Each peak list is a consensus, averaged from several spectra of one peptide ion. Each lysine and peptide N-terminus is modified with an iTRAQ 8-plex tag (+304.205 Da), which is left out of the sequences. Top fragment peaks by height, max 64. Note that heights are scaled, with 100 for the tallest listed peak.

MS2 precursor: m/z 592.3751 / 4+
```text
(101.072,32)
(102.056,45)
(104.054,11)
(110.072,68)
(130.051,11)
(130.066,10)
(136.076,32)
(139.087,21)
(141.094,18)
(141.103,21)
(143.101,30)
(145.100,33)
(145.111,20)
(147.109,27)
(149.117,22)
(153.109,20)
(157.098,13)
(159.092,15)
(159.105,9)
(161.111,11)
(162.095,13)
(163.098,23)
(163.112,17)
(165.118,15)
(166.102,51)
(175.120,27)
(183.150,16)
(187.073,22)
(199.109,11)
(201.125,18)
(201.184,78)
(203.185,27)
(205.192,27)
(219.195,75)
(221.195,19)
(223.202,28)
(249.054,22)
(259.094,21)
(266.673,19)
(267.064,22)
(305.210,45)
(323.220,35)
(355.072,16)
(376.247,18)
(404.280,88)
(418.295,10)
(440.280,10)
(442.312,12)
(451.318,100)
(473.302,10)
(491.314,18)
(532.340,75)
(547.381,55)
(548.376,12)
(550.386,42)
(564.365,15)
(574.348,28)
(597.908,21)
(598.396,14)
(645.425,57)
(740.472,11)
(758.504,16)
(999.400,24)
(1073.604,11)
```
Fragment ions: 101.072 is immonium Q, 102.056 is immonium E, 305.210 is tag ion, 404.280 is b1, 442.312 is y2++, 451.318 is y1, 532.340 is b2, 547.381 is y4++, 597.908 is y5++, 645.425 is b3, 740.472 is y8++, 758.504 is b4, 1073.604 is b7
Hits:
1. VQLLEGEVTPLKK, probability 99%
Modified residues: only the fixed ones
Elemental formula: C87[13C]21H188N25[15N]3O29
Explained intensity: 32%
Backbone bonds with an ion: 10 of 12
Protein match: Uncharacterized protein YcbX (ycbX, P75863)
Position in protein: 333-345
Protein's organism: Escherichia coli
Order not fixed by the main ion series: G6-E7, P10-L11

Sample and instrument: The sample analysed here came from Escherichia coli. The peptide ions were fragmented by HCD.